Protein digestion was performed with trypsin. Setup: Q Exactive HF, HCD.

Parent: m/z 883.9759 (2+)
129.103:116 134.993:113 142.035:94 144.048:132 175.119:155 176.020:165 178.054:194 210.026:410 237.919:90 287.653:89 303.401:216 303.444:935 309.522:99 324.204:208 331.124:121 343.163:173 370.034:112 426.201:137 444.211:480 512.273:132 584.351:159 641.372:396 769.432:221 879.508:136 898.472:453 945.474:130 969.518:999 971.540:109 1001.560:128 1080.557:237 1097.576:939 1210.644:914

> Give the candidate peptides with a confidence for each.
LTNDLLQAEQGPQALR (firm)

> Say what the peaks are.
{"175.119": "y1", "331.124": "internal TND", "343.163": "internal NDL", "426.201": "b4-H2O", "444.211": "b4", "584.351": "y5", "641.372": "y6", "769.432": "y7", "898.472": "y8", "969.518": "y9", "1080.557": "y10-NH3", "1097.576": "y10", "1210.644": "y11"}

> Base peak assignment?
m/z 969.518 is assigned as y9, that is, the last 9 residues (AEQGPQALR), charge 1+.

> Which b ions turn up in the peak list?
b4.